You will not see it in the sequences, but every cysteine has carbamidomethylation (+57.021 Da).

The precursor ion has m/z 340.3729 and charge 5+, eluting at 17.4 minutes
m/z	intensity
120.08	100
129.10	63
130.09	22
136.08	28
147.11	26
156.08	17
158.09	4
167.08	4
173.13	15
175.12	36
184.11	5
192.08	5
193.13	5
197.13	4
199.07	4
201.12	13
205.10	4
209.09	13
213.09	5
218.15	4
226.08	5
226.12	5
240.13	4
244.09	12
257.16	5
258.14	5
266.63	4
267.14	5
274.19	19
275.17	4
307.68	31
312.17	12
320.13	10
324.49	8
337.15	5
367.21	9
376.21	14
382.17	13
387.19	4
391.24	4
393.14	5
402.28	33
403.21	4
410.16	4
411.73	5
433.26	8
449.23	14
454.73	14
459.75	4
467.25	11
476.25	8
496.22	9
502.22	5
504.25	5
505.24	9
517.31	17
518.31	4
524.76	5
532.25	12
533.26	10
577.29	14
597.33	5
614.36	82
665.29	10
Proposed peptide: NKQDFNEAHPDKVR (confidence 0.95)
Molecular formula: C72H112N24O24
Precursor error: -0.0 ppm
Backbone bonds with an ion: 7 of 13
Protein: LMAN1 (MEDL_21313, A0A8S3REJ3)
Location: 624-637
Taxon: Mytilus edulis
Matched peaks: imm. F at 120.08; y1-NH3 at 158.09; y1 at 175.12; y3-NH3^2 at 193.13; int PD at 213.09; b2-NH3 at 226.12; int QD at 244.09; y2-NH3 at 257.16; y2 at 274.19; y5^2 at 307.68; y6-H2O^2 at 367.21; y6^2 at 376.21; y3 at 402.28; y7^2 at 411.73; y8-H2O^2 at 467.25; y8^2 at 476.25; y9-NH3^2 at 524.76; y5-NH3 at 597.33; y5 at 614.36

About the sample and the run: Material from Mytilus edulis was analysed. The peptides come from proteins digested with trypsin. The data come from Q Exactive.